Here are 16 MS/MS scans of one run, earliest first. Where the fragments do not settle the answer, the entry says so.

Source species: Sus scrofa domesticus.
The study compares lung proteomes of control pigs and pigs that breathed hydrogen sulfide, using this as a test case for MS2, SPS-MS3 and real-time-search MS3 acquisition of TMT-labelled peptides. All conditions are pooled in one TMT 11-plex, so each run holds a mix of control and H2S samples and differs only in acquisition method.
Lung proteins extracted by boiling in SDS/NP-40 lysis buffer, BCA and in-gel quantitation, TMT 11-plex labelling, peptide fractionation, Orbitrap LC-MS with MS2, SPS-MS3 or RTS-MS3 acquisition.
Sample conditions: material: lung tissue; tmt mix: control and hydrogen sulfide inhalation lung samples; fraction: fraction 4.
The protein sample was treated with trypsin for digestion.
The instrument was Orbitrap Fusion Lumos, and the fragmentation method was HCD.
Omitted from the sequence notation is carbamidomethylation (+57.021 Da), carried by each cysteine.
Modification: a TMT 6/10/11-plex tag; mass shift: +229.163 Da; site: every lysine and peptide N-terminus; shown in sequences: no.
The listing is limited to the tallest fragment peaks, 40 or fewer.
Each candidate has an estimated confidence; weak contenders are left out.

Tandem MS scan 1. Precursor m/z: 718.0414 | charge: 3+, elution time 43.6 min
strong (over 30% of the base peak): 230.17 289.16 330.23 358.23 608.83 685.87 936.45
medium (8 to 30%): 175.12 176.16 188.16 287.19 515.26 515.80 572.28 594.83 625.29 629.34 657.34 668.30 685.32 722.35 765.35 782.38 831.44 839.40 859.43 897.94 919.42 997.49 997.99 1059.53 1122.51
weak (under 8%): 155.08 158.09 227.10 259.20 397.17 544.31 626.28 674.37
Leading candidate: GAP(+15.99)GEKGEP(+15.99)GPP(+15.99)GPEGGR 70%
Marked peaks: 155.08 is int. GP, 158.09 is y1-NH3, 175.12 is y1, 227.10 is int. PE, 230.17 is intact tag, 259.20 is a1, 287.19 is b1, 289.16 is y3, 330.23 is a2, 358.23 is b2, 397.17 is int. EP(+15.99)GP, 515.26 is y5, 572.28 is y6, 629.34 is a5, 657.34 is b5, 668.30 is y7-NH3, 685.32 is y7, 685.87 is b10++, 765.35 is y8-NH3, 782.38 is y8, 839.40 is y9, 859.43 is b14-NH3++, 897.94 is y16++

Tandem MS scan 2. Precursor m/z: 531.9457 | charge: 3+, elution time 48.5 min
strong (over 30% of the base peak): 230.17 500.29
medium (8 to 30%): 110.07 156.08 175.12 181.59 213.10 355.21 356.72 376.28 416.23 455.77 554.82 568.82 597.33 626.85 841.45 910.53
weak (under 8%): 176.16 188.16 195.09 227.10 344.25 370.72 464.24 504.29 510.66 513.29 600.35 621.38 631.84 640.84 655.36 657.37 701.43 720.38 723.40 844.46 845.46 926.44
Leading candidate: RPGAELGPEGSTGH 99%
Marked peaks: 110.07 is Imm-H, 156.08 is y1, 195.09 is y2-H2O, 213.10 is y2, 230.17 is intact tag, 370.72 is b5++, 455.77 is b7++, 504.29 is b8++, 568.82 is b9++, 597.33 is b10++, 631.84 is b11-H2O++, 640.84 is b11++, 723.40 is b5-NH3, 910.53 is b7

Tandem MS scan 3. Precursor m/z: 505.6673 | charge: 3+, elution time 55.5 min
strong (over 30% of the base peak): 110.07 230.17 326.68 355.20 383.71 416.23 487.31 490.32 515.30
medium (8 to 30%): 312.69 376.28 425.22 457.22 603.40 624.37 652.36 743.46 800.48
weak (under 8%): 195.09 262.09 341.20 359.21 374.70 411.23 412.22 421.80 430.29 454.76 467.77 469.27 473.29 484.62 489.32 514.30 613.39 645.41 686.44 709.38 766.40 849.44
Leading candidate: SKPVPATK 30%; or TRRAVVLNK 20%
More than one sequence is compatible with the scan.
Marked peaks, taking the likeliest candidate: 230.17 is intact tag, 376.28 is y1, 645.41 is y4

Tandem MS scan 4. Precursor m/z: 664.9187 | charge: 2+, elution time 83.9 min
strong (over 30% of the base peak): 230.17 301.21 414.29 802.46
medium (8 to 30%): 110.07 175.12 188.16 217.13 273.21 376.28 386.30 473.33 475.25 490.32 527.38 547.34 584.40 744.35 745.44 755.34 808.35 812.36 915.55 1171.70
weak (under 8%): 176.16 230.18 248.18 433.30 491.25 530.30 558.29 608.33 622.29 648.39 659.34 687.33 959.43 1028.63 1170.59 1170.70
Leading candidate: AILGPTGGGK 99%
Marked peaks: 230.17 is intact tag, 273.21 is a1, 301.21 is b1, 376.28 is y1, 386.30 is a2, 414.29 is b2, 433.30 is y2, 490.32 is y3, 527.38 is b3, 547.34 is y4, 584.40 is b4, 648.39 is y5, 745.44 is y6, 802.46 is y7, 915.55 is y8, 1028.63 is y9

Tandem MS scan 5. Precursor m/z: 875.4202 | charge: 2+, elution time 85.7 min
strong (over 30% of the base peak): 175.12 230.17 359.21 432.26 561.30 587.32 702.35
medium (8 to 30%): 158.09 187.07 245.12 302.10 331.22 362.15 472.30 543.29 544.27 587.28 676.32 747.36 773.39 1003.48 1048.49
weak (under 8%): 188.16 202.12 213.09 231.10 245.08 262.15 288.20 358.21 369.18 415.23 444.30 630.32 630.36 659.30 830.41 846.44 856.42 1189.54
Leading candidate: ELDDATEAN(+0.98)EGLSR 99%
Marked peaks: 158.09 is y1-NH3, 175.12 is y1, 187.07 is int. DA, 213.09 is int. TE-H2O, 230.17 is intact tag, 231.10 is int. TE, 245.08 is int. N(+0.98)E, 245.12 is y2-NH3, 262.15 is y2, 302.10 is int. DDA, 331.22 is a1, 358.21 is y3-NH3, 359.21 is b1, 415.23 is y4-NH3, 432.26 is y4, 444.30 is a2, 472.30 is b2, 543.29 is y5-H2O, 544.27 is y5-NH3, 561.30 is y5, 587.32 is b3, 659.30 is y6-NH3, 676.32 is y6, 702.35 is b4, 747.36 is y7, 773.39 is b5, 856.42 is b6-H2O, 1003.48 is b7, 1048.49 is y10, 1189.54 is b9

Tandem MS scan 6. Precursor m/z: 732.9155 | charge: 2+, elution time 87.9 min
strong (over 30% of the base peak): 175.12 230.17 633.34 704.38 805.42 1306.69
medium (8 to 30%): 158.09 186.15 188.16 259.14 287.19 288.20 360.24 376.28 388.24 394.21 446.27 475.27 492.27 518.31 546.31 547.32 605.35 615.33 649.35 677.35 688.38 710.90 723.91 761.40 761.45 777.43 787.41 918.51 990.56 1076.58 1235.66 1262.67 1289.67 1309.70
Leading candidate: GTSASATLTGLTR 99%
Marked peaks: 158.09 is y1-NH3, 175.12 is y1, 230.17 is intact tag, 259.14 is y2-NH3, 287.19 is b1, 360.24 is a2, 388.24 is b2, 446.27 is y4, 475.27 is b3, 518.31 is a4, 546.31 is b4, 547.32 is y5, 605.35 is a5, 615.33 is b5-H2O, 633.34 is b5, 704.38 is b6, 723.91 is precursor-H2O++, 761.45 is y7, 777.43 is a7, 787.41 is b7-H2O, 805.42 is b7, 918.51 is b8, 990.56 is y10, 1076.58 is b10

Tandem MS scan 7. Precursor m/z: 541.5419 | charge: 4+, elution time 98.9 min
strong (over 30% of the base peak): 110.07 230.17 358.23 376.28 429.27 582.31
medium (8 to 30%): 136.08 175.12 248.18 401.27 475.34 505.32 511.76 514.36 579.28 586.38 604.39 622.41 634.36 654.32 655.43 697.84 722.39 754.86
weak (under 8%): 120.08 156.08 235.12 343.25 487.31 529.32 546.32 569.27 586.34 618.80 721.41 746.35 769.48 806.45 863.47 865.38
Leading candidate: QALLNSAVDHGSDEVK with a sodium ion in place of a proton (+21.982 Da); the site is not settled 90%
Marked peaks: 110.07 is Imm-H, 230.17 is intact tag, 358.23 is b1, 376.28 is y1, 401.27 is a2, 429.27 is b2, 475.34 is y2, 514.36 is a3, 569.27 is y8++, 586.38 is y3-H2O, 604.39 is y3, 618.80 is y9++, 654.32 is y10++, 655.43 is b4, 697.84 is y11++, 746.35 is y12-NH3++, 754.86 is y12++, 769.48 is b5, 806.45 is y5, 863.47 is y6

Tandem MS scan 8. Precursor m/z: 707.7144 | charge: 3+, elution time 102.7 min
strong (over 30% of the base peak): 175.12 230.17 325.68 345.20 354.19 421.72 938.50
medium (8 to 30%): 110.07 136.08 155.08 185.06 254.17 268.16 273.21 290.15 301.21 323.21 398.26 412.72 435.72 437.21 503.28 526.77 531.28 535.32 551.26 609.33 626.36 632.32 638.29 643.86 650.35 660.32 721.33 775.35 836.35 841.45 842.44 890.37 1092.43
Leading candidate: APHN(+0.98)GYLSLPGASPGPVTR 99%
Marked peaks: 110.07 is Imm-H, 136.08 is Imm-Y, 155.08 is int. PG, 175.12 is y1, 230.17 is intact tag, 268.16 is b3++, 273.21 is a1, 301.21 is b1, 325.68 is b4++, 354.19 is b5++, 398.26 is b2, 412.72 is y9-NH3++, 435.72 is b6++, 526.77 is b8-H2O++, 535.32 is b3, 609.33 is y6-NH3, 626.36 is y6, 650.35 is b4, 841.45 is y9, 938.50 is y10

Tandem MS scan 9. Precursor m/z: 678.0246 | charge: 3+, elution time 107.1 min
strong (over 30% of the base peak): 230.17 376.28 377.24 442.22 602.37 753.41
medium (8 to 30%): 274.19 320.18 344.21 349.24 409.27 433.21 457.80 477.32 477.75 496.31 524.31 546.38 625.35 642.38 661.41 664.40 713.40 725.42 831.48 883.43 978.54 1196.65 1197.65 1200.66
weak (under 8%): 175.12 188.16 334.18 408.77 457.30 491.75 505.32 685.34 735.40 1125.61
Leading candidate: NWHTDVIEM(+15.99)N(+0.98)GIK 90%
Marked peaks: 230.17 is intact tag, 334.18 is b3++, 344.21 is b1, 376.28 is y1, 433.21 is b5-H2O++, 442.22 is b5++, 491.75 is b6++, 546.38 is y3, 661.41 is y4, 883.43 is b5

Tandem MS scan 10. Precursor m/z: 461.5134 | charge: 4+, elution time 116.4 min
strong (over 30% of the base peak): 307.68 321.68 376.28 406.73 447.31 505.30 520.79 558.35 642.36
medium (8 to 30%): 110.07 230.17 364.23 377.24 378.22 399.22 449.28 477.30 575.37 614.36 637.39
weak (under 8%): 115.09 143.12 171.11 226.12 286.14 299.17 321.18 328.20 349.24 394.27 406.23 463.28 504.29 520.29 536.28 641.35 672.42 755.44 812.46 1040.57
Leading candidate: FQHLGLDMPQAK 99%
Marked peaks: 110.07 is Imm-H, 143.12 is int. LG-CO, 171.11 is int. LG, 226.12 is int. PQ, 230.17 is intact tag, 286.14 is int. GLD, 321.68 is b3++, 328.20 is y4-NH3++, 349.24 is a1, 376.28 is y1, 377.24 is b1, 378.22 is b4++, 399.22 is int. LGLD, 406.73 is b5++, 447.31 is y2, 463.28 is b6++, 477.30 is a2, 505.30 is b2, 520.79 is b7++, 558.35 is y3-NH3, 575.37 is y3, 614.36 is a3, 642.36 is b3, 672.42 is y4, 755.44 is b4, 812.46 is b5, 1040.57 is b7

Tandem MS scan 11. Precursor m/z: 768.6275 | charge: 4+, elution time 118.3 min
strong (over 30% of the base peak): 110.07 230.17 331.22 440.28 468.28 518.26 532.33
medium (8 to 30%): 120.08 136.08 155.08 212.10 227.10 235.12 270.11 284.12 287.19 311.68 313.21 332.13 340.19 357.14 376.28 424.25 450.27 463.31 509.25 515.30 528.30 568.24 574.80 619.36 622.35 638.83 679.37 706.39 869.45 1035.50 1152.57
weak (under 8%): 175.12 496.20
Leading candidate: THPGGPGSDLAGFFHPDGPEYSSS(-18.01)SK 80%; or THPGGPGSDLAGFFHPDGPEYSS(-18.01)SSK 5%
Positional isomers that this scan does not fully resolve.
Marked peaks, taking the likeliest candidate: 110.07 is Imm-H, 120.08 is Imm-F, 136.08 is Imm-Y, 155.08 is int. PG, 212.10 is int. PGG, 227.10 is int. PE, 230.17 is intact tag, 235.12 is int. HP, 270.11 is int. PDG, 284.12 is int. GPE, 311.68 is b4++, 331.22 is b1, 340.19 is b5++, 357.14 is int. PGSD, 376.28 is y1, 440.28 is a2, 450.27 is b2-H2O, 463.31 is y2, 468.28 is b2, 496.20 is int. PDGPE, 509.25 is b9-H2O++, 515.30 is y3-NH3, 518.26 is b9++, 532.33 is y3, 574.80 is b10++, 619.36 is y4, 622.35 is b4, 638.83 is b12++, 679.37 is b5, 706.39 is y5, 869.45 is y6, 1035.50 is b9, 1152.57 is y9

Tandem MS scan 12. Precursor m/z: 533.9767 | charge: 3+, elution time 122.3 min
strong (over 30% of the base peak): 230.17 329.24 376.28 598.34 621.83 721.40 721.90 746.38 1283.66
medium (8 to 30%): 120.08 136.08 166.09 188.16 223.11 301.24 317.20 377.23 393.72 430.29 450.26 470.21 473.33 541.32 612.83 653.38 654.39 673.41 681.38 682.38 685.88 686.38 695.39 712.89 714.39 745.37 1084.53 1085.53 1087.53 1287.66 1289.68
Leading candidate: SLFTNIPAEK plus a sodium ion in place of a proton (+21.982 Da), site not determined 90%
Marked peaks: 120.08 is Imm-F, 230.17 is intact tag, 317.20 is b1, 376.28 is y1, 430.29 is b2, 598.34 is y3, 695.39 is y4

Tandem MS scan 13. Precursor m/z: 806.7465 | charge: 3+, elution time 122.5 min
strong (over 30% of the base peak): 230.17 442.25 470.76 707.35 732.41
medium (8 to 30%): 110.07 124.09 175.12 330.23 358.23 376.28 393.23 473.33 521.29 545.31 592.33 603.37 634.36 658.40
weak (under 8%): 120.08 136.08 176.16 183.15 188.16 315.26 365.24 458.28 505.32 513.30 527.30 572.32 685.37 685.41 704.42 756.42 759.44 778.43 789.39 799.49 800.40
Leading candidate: LDSITSSQ(+0.98)SSASSGFVEEK 75%
Marked peaks: 120.08 is Imm-F, 230.17 is intact tag, 315.26 is a1, 376.28 is y1, 458.28 is b2, 505.32 is y2, 527.30 is b3-H2O, 545.31 is b3, 634.36 is y3, 658.40 is b4, 759.44 is b5

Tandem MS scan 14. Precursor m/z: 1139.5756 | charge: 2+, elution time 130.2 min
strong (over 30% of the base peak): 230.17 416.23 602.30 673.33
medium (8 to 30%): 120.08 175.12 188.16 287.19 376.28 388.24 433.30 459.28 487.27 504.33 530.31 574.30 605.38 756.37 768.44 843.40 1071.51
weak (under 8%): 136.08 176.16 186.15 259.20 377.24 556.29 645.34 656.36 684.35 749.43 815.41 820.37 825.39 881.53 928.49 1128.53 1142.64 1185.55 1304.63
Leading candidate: GEADAM(+15.99)SLDGGFIYTAGK selected as M+1 80%; or GEADAM(+15.99)SLDGGFLYTAGK selected as M+1 15%
These differ only by I and L, which have the same mass.
Marked peaks, taking the likeliest candidate: 120.08 is Imm-F, 136.08 is Imm-Y, 230.17 is intact tag, 259.20 is a1, 287.19 is b1, 376.28 is y1, 388.24 is a2, 416.23 is b2, 433.30 is y2, 459.28 is a3, 487.27 is b3, 504.33 is y3, 574.30 is a4, 602.30 is b4, 605.38 is y4, 645.34 is a5, 673.33 is b5, 756.37 is b6-CH4SO, 768.44 is y5, 820.37 is b6, 843.40 is b7-CH4SO, 881.53 is y6, 1071.51 is b9-CH4SO, 1128.53 is b10-CH4SO, 1142.64 is y9, 1185.55 is b11-CH4SO

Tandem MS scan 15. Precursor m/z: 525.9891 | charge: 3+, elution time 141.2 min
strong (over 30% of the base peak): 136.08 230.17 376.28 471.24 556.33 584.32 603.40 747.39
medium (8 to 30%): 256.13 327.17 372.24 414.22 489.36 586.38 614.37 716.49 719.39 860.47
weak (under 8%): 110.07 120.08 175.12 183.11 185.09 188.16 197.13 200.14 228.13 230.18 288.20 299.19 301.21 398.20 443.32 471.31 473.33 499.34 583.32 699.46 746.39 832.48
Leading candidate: S(-18.01)DGIYIINLK 80%; or SD(-18.01)GIYIINLK 10%
Positional isomers that this scan does not fully resolve.
Marked peaks, taking the likeliest candidate: 136.08 is Imm-Y, 200.14 is int. IN-CO, 228.13 is int. IN, 230.17 is intact tag, 299.19 is b1, 376.28 is y1, 414.22 is b2, 471.24 is b3, 489.36 is y2, 556.33 is a4, 584.32 is b4, 586.38 is y3-NH3, 603.40 is y3, 699.46 is y4-NH3, 716.49 is y4, 719.39 is a5, 747.39 is b5, 832.48 is a6, 860.47 is b6

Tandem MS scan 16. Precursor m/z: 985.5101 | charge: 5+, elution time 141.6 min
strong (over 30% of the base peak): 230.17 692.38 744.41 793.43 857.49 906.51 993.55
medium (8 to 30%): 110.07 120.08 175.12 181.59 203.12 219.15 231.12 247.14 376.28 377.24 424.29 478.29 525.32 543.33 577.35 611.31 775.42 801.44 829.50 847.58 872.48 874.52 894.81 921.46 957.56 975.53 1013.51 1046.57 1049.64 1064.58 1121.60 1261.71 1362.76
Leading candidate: FTVDTISAGQGDVMVFVEDPEGNKEEAHVTPDSDKNK selected as M+1 90%
Marked peaks: 110.07 is Imm-H, 120.08 is Imm-F, 203.12 is int. VM-CO, 219.15 is int. VF-CO, 230.17 is intact tag, 231.12 is int. VM, 247.14 is int. VF, 376.28 is y1, 377.24 is b1, 424.29 is y3++, 478.29 is b2, 525.32 is y5++, 577.35 is b3, 692.38 is b4, 775.42 is b5-H2O, 793.43 is b5, 847.58 is y3, 894.81 is y18+++, 906.51 is b6, 975.53 is b7-H2O, 993.55 is b7, 1046.57 is b8-H2O, 1049.64 is y5, 1064.58 is b8, 1121.60 is b9, 1261.71 is y7, 1362.76 is y8